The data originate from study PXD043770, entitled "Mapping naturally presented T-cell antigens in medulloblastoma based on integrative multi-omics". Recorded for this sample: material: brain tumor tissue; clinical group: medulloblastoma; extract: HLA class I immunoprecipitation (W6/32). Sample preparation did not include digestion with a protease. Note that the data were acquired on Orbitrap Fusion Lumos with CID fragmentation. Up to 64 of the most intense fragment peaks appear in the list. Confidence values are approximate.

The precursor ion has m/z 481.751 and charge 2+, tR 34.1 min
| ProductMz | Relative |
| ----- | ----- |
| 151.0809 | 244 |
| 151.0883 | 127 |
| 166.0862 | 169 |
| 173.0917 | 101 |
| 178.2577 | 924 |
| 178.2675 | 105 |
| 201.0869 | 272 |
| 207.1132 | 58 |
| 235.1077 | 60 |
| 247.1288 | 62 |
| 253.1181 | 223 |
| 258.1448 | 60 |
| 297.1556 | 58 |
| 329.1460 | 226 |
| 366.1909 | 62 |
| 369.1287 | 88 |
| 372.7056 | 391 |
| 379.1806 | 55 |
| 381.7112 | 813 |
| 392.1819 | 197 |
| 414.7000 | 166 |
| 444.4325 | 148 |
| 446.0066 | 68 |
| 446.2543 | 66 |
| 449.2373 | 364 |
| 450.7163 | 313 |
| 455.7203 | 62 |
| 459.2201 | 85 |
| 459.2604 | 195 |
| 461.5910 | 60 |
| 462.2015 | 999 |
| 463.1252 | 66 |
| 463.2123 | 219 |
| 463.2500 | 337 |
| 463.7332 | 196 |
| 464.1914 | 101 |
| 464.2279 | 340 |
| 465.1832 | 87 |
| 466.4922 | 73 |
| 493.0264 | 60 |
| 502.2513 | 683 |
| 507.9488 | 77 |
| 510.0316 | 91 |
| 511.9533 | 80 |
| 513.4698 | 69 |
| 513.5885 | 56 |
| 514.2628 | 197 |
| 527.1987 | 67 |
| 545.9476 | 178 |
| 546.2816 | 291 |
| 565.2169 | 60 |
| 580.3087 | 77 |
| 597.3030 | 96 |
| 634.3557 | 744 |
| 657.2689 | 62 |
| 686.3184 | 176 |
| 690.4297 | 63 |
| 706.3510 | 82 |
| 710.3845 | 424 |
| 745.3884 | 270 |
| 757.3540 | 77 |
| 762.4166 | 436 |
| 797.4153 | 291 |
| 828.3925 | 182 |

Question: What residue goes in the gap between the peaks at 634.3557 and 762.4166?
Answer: The spacing comes out at 128.0609. That corresponds to glutamine (Q), residue mass 128.0586.

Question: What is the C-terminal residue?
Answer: Phenylalanine [F].

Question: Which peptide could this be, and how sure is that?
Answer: AEQGKPVSF
Assignment confidence: very high

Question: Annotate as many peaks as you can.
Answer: 166.0862 = y1, 253.1181 = y2, 449.2373 = y4, 634.3557 = y6, 762.4166 = y7, 381.7112 = y7++, 201.0869 = b2, 329.1460 = b3, 514.2628 = b5, 710.3845 = b7, 797.4153 = b8, 235.1077 = y2-H2O, 745.3884 = y7-NH3, 372.7056 = y7-H2O++, 297.1556 = b6-H2O++, 173.0917 = a2

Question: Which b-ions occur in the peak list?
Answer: b2, b3, b5, b7 and b8.

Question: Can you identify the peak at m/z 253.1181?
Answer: The ion y2 accounts for m/z 253.1181: the last 2 residues (SF), charge 1+.